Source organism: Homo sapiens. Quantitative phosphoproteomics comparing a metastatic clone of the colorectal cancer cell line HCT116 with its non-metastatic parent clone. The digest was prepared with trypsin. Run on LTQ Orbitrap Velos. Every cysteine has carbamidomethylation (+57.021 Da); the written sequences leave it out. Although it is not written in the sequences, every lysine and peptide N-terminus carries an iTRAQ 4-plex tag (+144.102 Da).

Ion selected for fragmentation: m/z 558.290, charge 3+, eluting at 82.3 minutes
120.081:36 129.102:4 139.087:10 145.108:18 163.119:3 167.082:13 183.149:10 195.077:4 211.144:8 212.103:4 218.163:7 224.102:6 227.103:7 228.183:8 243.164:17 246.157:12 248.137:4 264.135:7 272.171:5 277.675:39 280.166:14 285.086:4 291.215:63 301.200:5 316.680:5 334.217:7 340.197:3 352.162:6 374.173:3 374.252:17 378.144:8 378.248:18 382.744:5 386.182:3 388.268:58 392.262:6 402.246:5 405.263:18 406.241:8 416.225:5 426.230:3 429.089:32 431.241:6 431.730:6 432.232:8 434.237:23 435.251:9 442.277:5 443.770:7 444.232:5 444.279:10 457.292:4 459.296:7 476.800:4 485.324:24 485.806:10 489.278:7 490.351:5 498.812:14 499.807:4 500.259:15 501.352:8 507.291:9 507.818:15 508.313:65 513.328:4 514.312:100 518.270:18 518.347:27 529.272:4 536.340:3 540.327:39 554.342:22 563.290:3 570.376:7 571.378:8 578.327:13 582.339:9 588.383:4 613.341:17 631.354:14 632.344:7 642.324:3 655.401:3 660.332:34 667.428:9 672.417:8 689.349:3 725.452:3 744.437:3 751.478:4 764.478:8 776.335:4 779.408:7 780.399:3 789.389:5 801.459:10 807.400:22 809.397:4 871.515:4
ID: FLIPNAS(ph)QAESK (0.99)
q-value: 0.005 | Protein match: 14-3-3 protein zeta/delta (YWHAZ, P63104) | Position in protein: 104-115 | Observed mass: 1671.848 Da | Order not fixed by the main ion series: F1-L2, P4-Q8
Fragment annotation: 120.081 -> F immonium | 145.108 -> cleaved tag | 291.215 -> y1 | 378.248 -> y2 | 405.263 -> b2 | 489.278 -> y3-H2O | 490.351 -> a3 | 507.291 -> y3 | 518.347 -> b3 | 529.272 -> y9-H3PO4++ | 578.327 -> y4